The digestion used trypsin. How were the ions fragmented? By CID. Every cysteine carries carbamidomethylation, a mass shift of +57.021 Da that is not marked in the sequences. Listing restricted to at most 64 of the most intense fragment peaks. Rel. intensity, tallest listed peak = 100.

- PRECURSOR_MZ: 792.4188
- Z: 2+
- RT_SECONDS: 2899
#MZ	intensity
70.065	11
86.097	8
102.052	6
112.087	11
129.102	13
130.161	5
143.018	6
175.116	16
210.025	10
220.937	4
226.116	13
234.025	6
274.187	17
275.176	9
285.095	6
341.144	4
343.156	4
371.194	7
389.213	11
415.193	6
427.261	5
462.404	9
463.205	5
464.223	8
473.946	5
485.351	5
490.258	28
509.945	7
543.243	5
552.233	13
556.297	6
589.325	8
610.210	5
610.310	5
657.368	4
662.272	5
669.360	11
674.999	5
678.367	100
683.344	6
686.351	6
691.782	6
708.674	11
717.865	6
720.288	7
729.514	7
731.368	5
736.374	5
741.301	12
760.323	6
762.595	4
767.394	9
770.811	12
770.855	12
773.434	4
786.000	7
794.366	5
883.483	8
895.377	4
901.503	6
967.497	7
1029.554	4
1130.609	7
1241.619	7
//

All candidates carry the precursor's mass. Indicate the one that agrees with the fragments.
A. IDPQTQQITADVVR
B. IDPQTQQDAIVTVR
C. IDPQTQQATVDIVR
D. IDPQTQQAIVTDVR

Choice D, IDPQTQQAIVTDVR.

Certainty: 90%
Annotation: 70.07 (imm. P) | 86.10 (imm. L/I) | 112.09 (imm. R-17) | 175.12 (y1) | 226.12 (internal-PQ) | 274.19 (y2) | 341.14 (internal-DPQ) | 371.19 (y3-18) | 389.21 (y3) | 490.26 (y4) | 589.33 (y5) | 669.36 (y12-18^2+) | 678.37 (y12^2+) | 683.34 (b6) | 773.43 (y7) | 794.37 (b7-17) | 883.48 (y8-18) | 901.50 (y8) | 1029.55 (y9) | 1130.61 (y10) | 1241.62 (y11-17)